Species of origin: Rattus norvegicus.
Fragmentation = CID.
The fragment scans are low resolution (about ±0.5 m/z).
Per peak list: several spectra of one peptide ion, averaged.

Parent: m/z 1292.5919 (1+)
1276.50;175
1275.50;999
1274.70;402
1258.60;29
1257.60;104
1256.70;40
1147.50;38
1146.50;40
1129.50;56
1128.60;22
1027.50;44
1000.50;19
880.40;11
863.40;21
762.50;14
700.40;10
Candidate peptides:
- QHHQWYHEK (confidence 99%)
Modifications: none; Chemical formula: C59H77N19O15; Bond coverage: 1 of 8; Source protein: 3-oxo-5-alpha-steroid 4-dehydrogenase 1 (Srd5a1, P24008); Location: 235-243; Order taken from the database: Q1-H2, H3-K9
Fragment matches: [(1027.50, "y(7)"), (1128.60, "b(8)-H2O"), (1274.70, "prec-H2O"), (1275.50, "prec-NH3")]